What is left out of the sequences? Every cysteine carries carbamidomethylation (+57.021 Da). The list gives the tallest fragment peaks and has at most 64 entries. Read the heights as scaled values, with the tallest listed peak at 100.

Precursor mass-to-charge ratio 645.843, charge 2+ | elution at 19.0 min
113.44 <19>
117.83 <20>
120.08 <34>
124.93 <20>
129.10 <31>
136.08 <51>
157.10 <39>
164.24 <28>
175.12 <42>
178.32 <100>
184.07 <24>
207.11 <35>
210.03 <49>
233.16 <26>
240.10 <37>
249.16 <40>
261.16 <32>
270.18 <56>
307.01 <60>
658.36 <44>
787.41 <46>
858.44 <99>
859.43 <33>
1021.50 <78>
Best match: GVLYAEGQNLAR, probability 0.99
Calculated monoisotopic mass: 1289.6728 Da
Intensity explained: 47%
Bonds covered: 6 of 11
Protein: Cytosol aminopeptidase (lap3.L, A0A974I2Y8)
Position in protein: 188-199
Species: Xenopus laevis
Observed mass: 1289.671 Da
Order not shown by the fragments: G1-V2, G7-A11
Peaks accounted for:
y8 858.44
y9 1021.50
b3 270.18
imm. Y 136.08
y7 787.41
y6 658.36
y1 175.12
b2 157.10
a2 129.10

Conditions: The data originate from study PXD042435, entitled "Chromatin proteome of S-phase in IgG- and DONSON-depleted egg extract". Sample: Xenopus laevis. Sample details: material: egg extract replicating chromatin; fraction: band 08. Digest: trypsin. MS/MS acquired on Orbitrap Fusion Lumos.